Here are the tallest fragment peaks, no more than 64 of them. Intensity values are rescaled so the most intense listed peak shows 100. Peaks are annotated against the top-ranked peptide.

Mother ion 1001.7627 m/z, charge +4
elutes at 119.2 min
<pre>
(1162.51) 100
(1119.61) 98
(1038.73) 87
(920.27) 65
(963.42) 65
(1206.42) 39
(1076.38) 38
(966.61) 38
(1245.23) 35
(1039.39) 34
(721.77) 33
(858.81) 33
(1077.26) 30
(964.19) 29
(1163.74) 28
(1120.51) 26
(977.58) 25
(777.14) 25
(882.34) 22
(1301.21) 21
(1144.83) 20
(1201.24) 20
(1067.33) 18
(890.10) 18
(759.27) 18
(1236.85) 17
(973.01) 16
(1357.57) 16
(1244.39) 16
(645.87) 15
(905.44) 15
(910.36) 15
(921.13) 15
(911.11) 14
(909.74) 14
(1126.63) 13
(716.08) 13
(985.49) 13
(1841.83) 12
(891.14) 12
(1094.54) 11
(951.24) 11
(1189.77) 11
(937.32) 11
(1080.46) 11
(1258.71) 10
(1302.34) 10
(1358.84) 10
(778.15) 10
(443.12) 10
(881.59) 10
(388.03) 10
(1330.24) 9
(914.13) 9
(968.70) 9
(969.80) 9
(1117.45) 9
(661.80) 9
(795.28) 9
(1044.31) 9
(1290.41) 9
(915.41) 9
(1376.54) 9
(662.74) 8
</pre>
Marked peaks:
661.80 → y11++
795.28 → b10
858.81 → b19++
881.59 → y14++
914.13 → b20-H2O++
966.61 → y16++
977.58 → a12
1080.46 → y18++
1144.83 → y19++
1201.24 → y20++
1301.21 → y22++
1357.57 → y23++
First choice: GSGPPAGSALPIEGVILSLQDLIGYFEPPSEELQHEEK
Probability: 90%
Modifications: none | Calculated monoisotopic mass: 4003.0102 Da | Share of listed intensity explained: 16% | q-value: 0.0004 | Observed mass: 4003.022 Da | Order taken from the database: G1-L10, P11-V15, L17-S18, D21-L22, I23-G24, Y25-E27, P28-K38

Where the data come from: Protein cleavage by trypsin. Fragmentation was carried out by CID. Fragment tolerance: 0.5 m/z.